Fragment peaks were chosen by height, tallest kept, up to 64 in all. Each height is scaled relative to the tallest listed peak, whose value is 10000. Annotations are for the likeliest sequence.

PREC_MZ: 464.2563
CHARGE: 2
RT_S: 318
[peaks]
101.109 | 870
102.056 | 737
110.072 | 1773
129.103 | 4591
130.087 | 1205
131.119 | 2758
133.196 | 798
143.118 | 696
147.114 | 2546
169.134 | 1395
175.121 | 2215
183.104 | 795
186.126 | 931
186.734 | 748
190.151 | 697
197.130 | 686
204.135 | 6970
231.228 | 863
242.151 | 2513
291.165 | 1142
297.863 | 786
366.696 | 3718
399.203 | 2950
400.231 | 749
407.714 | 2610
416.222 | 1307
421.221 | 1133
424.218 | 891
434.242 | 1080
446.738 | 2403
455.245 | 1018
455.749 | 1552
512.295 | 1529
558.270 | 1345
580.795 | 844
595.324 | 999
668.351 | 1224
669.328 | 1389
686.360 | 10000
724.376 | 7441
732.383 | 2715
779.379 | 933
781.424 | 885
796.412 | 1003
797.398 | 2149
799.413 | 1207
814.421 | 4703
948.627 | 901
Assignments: 686.360 y6 | 724.376 b6 | 204.135 y2 | 814.421 y7 | 129.103 y1-H2O | 399.203 y7-NH3^2+ | 407.714 y7^2+ | 147.114 y1 | 242.151 b2 | 797.398 y7-NH3 | 512.295 b4 | 668.351 y6-H2O | 130.087 y1-NH3 | 796.412 y7-H2O | 186.126 y2-H2O | 101.109 imm. K
Call: LQNRPDGK (confidence 99%)
Modified residues: none
Formula: C38H66N14O13
Calculated monoisotopic mass: 926.4934 Da
Bonds covered: 5 of 7
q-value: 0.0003
From protein: Formate--tetrahydrofolate ligase (fhs, A0A8S0VVP6)
Location: 56-63
Measured neutral mass: 926.498 Da
Residues whose order the peaks leave open: N3-R4, P5-D6

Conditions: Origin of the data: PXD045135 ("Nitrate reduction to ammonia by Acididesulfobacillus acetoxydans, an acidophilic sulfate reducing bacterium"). This one is from Acididesulfobacillus acetoxydans. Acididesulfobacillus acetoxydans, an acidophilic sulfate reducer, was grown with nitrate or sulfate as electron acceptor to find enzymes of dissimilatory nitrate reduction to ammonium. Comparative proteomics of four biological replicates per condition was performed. The sample: strain: DSM 29876; material: cells; medium: anoxic basal medium with glycerol and yeast extract; time: mid-exponential phase; treatment: sulfate as electron acceptor (20 mM sulfate). Protein cleavage by trypsin. The instrument in this experiment was Orbitrap Exploris 480; ions were fragmented by HCD.